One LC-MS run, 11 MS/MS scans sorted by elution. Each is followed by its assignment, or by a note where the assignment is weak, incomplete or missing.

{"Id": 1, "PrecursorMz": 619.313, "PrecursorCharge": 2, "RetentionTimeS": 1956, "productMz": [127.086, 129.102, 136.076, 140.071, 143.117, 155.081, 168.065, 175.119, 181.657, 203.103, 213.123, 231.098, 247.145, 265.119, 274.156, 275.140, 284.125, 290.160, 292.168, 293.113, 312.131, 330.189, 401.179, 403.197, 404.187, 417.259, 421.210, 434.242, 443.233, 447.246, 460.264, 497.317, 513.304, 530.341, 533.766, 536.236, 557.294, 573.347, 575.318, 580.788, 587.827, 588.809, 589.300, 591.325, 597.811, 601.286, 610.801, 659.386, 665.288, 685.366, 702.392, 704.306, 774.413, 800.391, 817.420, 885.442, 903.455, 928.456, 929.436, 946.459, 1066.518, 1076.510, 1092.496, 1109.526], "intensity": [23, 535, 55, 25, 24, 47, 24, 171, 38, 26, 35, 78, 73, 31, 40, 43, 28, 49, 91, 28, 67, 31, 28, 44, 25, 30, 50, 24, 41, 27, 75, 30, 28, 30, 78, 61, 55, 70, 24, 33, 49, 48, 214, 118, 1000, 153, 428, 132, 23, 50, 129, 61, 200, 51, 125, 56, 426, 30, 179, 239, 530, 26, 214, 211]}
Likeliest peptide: KYEDEINK[Carbamyl]R, highly likely, 90%
PTMs: carbamylation on K8
Molecular formula: C52H84N16O19
Measured neutral mass: 1236.611 Da
Residues whose order the peaks leave open: N7-K8
Annotated peaks:
p-NH3++ 610.801
y7 946.459
y8-NH3 1092.496
y8 1109.526
y7-NH3 929.436
y1 175.119
y5 702.392
y6 817.420
b2 292.168
y3 460.264
y4 573.347
b4 536.236
immonium Y 136.076
y6-NH3 800.391
y5-NH3 685.366
b3 421.210
b3-H2O 403.197
b2-NH3 275.140
y3-NH3 443.233
b2-H2O 274.156
y7-H2O 928.456
b3-NH3 404.187
b5 665.288

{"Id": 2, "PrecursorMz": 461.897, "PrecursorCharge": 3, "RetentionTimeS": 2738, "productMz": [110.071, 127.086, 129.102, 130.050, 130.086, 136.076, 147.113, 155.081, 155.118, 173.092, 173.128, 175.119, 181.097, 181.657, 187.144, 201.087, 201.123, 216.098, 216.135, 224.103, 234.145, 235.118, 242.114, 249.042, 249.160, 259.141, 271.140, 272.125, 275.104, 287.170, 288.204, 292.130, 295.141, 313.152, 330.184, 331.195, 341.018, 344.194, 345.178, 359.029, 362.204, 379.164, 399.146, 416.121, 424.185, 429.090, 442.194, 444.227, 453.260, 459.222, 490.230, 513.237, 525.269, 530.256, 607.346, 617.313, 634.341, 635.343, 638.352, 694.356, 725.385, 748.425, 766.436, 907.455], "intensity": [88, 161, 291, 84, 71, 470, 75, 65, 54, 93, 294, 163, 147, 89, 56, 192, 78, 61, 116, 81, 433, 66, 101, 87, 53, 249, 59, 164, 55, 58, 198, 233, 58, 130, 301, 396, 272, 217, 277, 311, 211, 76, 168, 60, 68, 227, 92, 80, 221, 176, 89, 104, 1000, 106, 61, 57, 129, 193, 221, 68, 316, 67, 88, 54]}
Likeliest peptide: SK[Carbamyl]AEAESLYQSK, more likely than not, 80% or [Carbamyl]-SKAEAESLYQSK, less likely, 10%
The fragments leave the site open.
Protein's organism: Homo sapiens
Measured neutral mass: 1382.669 Da
Annotated peaks (first sequence):
y4 525.269
immonium Y 136.076
y2 234.145
y6 725.385
SL-CO internal 173.128
y1-H2O 129.102
y3-NH3 345.178
b2 259.141
YQ internal 292.130
y5 638.352
y3-H2O 344.194
y3 362.204
AE internal 201.087
b4 459.222
AEA internal 272.125
b3-NH3 313.152
y2-H2O 216.135
b5 530.256
b5-NH3 513.237
b2-NH3 242.114
y3-NH3++ 173.092
b4-NH3 442.194
SL internal 201.123
YQS internal 379.164
y1 147.113
y1-NH3 130.086
QS internal 216.098
y8-H2O 907.455

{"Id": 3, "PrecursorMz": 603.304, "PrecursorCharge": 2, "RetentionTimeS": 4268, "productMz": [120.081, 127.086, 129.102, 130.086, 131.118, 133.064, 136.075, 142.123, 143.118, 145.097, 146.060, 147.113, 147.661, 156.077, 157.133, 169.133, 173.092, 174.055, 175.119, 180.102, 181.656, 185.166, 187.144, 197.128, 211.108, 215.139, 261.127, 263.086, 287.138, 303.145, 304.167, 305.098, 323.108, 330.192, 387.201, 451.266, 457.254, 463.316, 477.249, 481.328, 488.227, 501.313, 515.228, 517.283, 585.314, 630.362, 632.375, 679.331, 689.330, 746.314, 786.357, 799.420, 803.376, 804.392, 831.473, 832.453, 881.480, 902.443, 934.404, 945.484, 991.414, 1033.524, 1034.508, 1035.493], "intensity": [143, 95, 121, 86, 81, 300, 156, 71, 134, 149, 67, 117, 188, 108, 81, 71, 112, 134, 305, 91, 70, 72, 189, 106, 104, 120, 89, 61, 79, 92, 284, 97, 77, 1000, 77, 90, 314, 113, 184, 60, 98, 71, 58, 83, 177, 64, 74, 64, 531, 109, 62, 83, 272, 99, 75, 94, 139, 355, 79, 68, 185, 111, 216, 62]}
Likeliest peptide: LW[Trp->Kynurenin]VNPDC[Carbamidomethyl]GLK, highly likely, 90%
PTMs: oxidation to kynurenine on W2 and carbamidomethylation on C7
Molecular formula: C53H84N14O16S
Protein's organism: Mycobacterium tuberculosis
Measured neutral mass: 1204.593 Da
Residues whose order the peaks leave open: L1-W2, P5-D6, C7-L9
Annotated peaks:
y6 689.330
y8 902.443
b2 304.167
y7 803.376
y4 477.249
y1-H2O 129.102
y1 147.113
y1-NH3 130.086
b4 517.283

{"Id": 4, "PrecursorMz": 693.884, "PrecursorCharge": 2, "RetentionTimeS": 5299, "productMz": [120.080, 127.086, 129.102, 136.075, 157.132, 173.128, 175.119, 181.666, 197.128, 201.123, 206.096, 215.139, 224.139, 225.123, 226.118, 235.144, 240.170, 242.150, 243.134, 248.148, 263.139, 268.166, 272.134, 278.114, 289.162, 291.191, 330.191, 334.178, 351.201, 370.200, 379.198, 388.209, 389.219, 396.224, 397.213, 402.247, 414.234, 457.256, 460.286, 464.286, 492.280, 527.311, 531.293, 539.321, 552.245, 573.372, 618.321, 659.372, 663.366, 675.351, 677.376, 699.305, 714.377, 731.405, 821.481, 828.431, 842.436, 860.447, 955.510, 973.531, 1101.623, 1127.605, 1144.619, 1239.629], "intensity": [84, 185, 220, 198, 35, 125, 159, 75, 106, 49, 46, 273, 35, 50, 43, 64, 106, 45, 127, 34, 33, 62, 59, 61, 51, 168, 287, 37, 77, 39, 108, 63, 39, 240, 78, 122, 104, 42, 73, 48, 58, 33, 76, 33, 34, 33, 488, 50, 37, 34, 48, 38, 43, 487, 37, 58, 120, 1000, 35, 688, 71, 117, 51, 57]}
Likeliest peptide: EIK[Carbamyl]IEISELNR, highly likely, 90%
PTMs: carbamylation on K3
Molecular formula: C59H103N17O21
Protein's organism: Homo sapiens
Measured neutral mass: 1385.753 Da
Residues whose order the peaks leave open: E1-I2
Annotated peaks:
y7 860.447
y8 973.531
y5 618.321
y6 731.405
a2 215.139
b3-H2O 396.224
y1 175.119
b2 243.134
IS-CO internal 173.128
y3 402.247
y7-H2O 842.436
y9-NH3 1127.605
b3 414.234
b3-NH3 397.213
y4 531.293
y2-NH3 272.134
y9 1144.619
y2 289.162
b2-H2O 225.123
IS internal 201.123
y6-NH3 714.377
y8-H2O 955.510

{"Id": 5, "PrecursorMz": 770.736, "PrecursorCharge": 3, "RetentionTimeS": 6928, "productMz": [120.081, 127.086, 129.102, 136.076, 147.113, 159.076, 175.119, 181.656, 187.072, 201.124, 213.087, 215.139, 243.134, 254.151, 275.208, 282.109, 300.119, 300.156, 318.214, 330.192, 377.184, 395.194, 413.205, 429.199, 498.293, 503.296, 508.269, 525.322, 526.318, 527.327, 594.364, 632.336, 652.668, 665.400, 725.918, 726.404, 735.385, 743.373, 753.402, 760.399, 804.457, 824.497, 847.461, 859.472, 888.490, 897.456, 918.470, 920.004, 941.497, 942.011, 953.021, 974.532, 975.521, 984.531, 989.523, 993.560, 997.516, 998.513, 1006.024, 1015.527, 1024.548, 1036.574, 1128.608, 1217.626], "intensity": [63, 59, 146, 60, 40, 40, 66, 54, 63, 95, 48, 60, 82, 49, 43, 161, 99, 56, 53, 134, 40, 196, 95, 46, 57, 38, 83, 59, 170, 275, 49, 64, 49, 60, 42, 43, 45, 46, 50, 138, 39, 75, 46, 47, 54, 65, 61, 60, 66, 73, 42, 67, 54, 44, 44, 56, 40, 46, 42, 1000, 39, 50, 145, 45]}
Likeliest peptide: ADLEM[Oxidation]QIESLKEELAYLK[Carbamyl]K, less likely, 35%
Measured neutral mass: 2309.186 Da
Annotated peaks:
y1-H2O 129.102
y15++ 941.497
b2 187.072
immonium Y 136.076
y5 665.400
b3 300.156
y2 318.214
y8 1036.574
y4 594.364
y14-NH3++ 859.472
b4 429.199
y16++ 1006.024
y16-NH3++ 997.516
y1 147.113
a2 159.076

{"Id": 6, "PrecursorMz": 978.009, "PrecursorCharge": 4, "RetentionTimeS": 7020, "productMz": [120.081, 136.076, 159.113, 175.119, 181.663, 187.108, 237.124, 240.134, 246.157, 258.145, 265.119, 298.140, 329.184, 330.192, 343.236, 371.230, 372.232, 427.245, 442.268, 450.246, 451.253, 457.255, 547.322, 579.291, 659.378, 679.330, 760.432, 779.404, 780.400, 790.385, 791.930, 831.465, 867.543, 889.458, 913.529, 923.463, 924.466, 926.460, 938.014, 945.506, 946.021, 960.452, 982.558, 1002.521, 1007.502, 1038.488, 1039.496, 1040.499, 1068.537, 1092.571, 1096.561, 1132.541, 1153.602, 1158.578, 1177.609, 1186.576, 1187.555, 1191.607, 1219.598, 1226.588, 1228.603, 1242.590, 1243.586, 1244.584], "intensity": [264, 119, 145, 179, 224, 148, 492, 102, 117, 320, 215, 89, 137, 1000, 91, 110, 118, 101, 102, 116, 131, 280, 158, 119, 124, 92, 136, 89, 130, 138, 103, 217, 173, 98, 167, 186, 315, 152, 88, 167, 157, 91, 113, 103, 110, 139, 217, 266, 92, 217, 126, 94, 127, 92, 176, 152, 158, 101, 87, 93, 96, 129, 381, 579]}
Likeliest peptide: TYLGPIETEEGLHYLRPETAQGIFVNFANVVTTAR at M+2, about even, 60%
Measured neutral mass: 3908.007 Da (M+2 peak)
Annotated peaks:
a2 237.124
immonium F 120.081
y8 831.465
y10 1092.571
b2 265.119
y1 175.119
y5 547.322
y7 760.432
immonium Y 136.076
y2 246.157
b22++ 1228.603
b22-H2O++ 1219.598

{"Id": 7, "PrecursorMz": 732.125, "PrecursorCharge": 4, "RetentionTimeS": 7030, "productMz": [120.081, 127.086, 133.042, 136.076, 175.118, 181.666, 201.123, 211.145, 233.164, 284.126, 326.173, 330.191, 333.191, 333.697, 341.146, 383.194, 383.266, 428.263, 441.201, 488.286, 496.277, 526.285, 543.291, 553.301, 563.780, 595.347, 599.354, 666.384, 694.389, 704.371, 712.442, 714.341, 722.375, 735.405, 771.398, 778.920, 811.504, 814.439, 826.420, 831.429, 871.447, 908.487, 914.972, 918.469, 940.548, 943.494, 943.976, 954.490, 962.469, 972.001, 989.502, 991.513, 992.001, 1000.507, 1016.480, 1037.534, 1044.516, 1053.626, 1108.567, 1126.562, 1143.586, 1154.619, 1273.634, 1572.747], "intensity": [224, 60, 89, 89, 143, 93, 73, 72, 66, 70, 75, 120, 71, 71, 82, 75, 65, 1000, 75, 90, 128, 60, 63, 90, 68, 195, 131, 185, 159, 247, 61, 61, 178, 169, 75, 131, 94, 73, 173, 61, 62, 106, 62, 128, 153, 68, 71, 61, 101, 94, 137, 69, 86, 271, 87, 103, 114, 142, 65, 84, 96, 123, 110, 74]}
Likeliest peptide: LPDAVVAC[Carbamidomethyl]VGGGSNAIGIFHAFLDDPGVR at M+1, almost certain, 99%
PTMs: carbamidomethylation on C8
Molecular formula: C130H202N36O39S
Protein's organism: Mycobacterium tuberculosis
Measured neutral mass: 2924.471 Da (M+1 peak)
Residues whose order the peaks leave open: L1-P2, A4-V5, G17-I18, L23-D24, P26-V28
Annotated peaks:
y4 428.263
y20++ 1000.507
immonium F 120.081
b6 595.347
b7 666.384
y13++ 722.375
b8 826.420
y1 175.118
y9 989.502
y14++ 778.920
y8 918.469
b5 496.277
y11 1273.634
y19++ 972.001
PDAVVA internal 553.301
immonium C(cam) 133.042
y20-NH3++ 992.001
y10 1126.562
PDAV internal 383.194
b3 326.173
LDDP internal 441.201
y7 771.398
y15++ 814.439
b2 211.145
PDA internal 284.126
y20-H2O++ 991.513
y10++ 563.780
y18++ 943.494
y10-H2O 1108.567
y5 543.291
y17++ 914.972
y16++ 871.447

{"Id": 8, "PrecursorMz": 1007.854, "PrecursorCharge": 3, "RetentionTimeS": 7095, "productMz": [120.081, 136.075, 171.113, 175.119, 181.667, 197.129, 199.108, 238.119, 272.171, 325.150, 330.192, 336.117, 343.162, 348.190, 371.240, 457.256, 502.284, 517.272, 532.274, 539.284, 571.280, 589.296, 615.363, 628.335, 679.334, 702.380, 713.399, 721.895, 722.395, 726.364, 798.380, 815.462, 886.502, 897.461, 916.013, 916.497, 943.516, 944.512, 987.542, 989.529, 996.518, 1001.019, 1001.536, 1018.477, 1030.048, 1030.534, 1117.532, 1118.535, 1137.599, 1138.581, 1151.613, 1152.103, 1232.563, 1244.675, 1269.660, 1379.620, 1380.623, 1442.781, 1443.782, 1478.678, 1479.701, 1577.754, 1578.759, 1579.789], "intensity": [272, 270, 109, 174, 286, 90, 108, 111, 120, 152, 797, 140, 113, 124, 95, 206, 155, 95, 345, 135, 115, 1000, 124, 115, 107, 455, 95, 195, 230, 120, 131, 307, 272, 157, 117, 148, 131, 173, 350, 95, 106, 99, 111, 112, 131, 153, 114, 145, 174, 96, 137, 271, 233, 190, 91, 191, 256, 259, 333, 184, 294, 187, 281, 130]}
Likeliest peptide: YGDFVALDHVDFVVPTGSLTALLGPSGSGK at M+2, almost certain, 99%
PTMs: none
Molecular formula: C138H211N33O43
Protein's organism: Mycobacterium tuberculosis
Measured neutral mass: 3020.540 Da (M+2 peak)
Residues whose order the peaks leave open: Y1-D3, F4-H9, P15-T16, G17-L19, P25-S26, G27-K30
Annotated peaks:
y7 589.296
y8 702.380
y11 987.542
y6 532.274
y16 iso1 1443.782
y9 815.462
b14 iso1 1578.759
y10 886.502
immonium F 120.081
immonium Y 136.075
y16 1442.781
b12 iso1 1380.623
b11 1232.563
y16++ iso1 722.395
y16++ 721.895
b12 1379.620
y14 1244.675
b14 1577.754
b13 1478.678
b10 iso1 1118.535
b3 336.117
y20-NH3++ 943.516
y4 348.190
y7-H2O 571.280
b10 1117.532
PTGS internal 343.162
b9 1018.477
y21++ 1001.536
VA internal 171.113
PT internal 199.108
VP internal 197.129

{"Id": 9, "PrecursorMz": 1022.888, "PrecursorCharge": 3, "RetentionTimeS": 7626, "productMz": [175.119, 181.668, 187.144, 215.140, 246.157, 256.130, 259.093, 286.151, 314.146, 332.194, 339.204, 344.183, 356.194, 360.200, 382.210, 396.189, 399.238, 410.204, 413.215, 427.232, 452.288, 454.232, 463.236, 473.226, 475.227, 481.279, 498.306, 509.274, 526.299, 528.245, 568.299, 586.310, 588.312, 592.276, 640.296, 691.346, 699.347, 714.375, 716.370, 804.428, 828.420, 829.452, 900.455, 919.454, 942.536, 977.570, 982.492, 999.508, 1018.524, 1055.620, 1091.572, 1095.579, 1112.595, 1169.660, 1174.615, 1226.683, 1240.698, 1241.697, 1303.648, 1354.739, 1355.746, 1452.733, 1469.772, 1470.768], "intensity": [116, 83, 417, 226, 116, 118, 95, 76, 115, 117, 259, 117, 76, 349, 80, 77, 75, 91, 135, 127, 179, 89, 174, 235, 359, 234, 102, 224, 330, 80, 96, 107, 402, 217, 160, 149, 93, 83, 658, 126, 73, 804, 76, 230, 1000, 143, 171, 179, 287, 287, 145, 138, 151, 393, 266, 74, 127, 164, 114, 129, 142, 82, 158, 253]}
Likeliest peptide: unassigned
Measured neutral mass: 3065.642 Da

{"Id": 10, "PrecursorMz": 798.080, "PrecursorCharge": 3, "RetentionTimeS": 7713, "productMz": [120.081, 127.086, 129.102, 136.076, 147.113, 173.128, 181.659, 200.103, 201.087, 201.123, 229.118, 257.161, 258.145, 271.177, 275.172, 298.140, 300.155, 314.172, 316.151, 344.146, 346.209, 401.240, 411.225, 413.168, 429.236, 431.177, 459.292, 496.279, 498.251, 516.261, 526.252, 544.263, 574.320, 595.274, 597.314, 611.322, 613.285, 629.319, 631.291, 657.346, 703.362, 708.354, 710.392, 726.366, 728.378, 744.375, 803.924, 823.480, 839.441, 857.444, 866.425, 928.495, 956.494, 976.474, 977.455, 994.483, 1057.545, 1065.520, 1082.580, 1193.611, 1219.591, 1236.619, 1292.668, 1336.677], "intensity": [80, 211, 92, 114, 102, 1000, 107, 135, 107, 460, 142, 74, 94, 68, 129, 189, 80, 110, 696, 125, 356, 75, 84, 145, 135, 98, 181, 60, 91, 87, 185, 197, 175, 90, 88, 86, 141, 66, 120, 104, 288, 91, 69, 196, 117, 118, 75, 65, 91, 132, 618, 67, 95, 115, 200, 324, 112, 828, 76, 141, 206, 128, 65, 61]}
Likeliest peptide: SLDLDSIIAEVK[Carbamyl]AQYEDIAQK, highly likely, 90%
PTMs: carbamylation on K12
Molecular formula: C104H170N26O38
Protein's organism: Homo sapiens
Measured neutral mass: 2391.218 Da
Residues whose order the peaks leave open: S1-L2, I8-A9
Annotated peaks:
a2 173.128
y9 1065.520
b3 316.151
y7 866.425
b2 201.123
y3 346.209
y8 994.483
y6 703.362
y10-NH3 1219.591
y8-NH3 977.455
b5 544.263
b7-H2O 726.366
b3-H2O 298.140
b5-H2O 526.252
y4 459.292
y5 574.320
LD internal 229.118
b6-H2O 613.285
AQ internal 200.103
b4 429.236
y2 275.172
y10 1236.619
DLD internal 344.146
b6 631.291
b7 744.375
y8-H2O 976.474
immonium Y 136.076
b10 1057.545
IAE internal 314.172
AE internal 201.087
y1 147.113
DLDS internal 431.177
y2-NH3 258.145
y1-H2O 129.102
b4-H2O 411.225
AEV internal 300.155
a4 401.240
y2-H2O 257.161
VK[Carbamyl] internal 271.177
b9 928.495

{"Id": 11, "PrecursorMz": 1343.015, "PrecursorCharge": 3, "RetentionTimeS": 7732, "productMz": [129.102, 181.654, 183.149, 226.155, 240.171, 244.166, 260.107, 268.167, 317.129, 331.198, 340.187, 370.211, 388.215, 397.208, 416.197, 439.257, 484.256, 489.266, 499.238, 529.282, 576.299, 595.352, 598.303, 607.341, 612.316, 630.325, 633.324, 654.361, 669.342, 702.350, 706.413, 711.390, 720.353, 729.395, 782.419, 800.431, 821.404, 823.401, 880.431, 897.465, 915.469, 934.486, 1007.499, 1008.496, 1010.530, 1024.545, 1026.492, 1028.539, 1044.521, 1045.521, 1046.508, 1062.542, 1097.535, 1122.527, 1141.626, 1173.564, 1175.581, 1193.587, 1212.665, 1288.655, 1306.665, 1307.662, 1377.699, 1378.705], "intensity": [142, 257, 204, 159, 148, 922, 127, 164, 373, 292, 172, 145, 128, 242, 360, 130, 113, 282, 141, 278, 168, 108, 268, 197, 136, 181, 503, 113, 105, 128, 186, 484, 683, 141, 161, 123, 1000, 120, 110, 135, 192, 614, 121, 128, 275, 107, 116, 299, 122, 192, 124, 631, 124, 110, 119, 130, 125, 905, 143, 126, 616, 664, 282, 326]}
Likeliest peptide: GMQVLTVADLLASDPIGPIEVGEDDLALMQLTSGSTGSPK at M+1, almost certain, 99%
PTMs: none
Molecular formula: C173H289N43O62S2
Protein's organism: Mycobacterium tuberculosis
Measured neutral mass: 4026.023 Da (M+1 peak)
Residues whose order the peaks leave open: G1-Q3, S13-L26, P39-K40
Annotated peaks:
y9 821.404
y2 244.166
y12 1193.587
y8 720.353
y13 iso1 1307.662
y11 1062.542
y13 1306.665
y10 934.486
y7 633.324
b7-H2O 711.390
b3 317.129
b4 416.197
y14 iso1 1378.705
b10 1028.539
y3 331.198
y14 1377.699
y5 489.266
b5 529.282
b10-H2O 1010.530
GPIE internal 397.208
PIGPIE internal 607.341
y11-NH3 1045.521
b9 915.469
b6 630.325
PIE internal 340.187
y6 576.299
PIG internal 268.167
b8-H2O 782.419
y2-H2O 226.155
y4-H2O 370.211
b12 1212.665
y1-H2O 129.102
b7 729.395
b6-H2O 612.316
PIEV internal 439.257
y4 388.215
y8-H2O 702.350
MQ internal 260.107
y13-H2O 1288.655
y12-H2O 1175.581
b8 800.431
y11-H2O 1044.521
b11 1141.626

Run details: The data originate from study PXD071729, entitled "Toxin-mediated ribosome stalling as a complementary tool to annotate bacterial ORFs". The sample derives from Mycobacterium tuberculosis H37Rv. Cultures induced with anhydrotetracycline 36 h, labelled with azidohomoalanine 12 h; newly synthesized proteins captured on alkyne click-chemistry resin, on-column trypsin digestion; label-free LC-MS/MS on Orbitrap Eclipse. The proteins underwent trypsin digestion. Tandem mass spectra were obtained on Orbitrap Eclipse.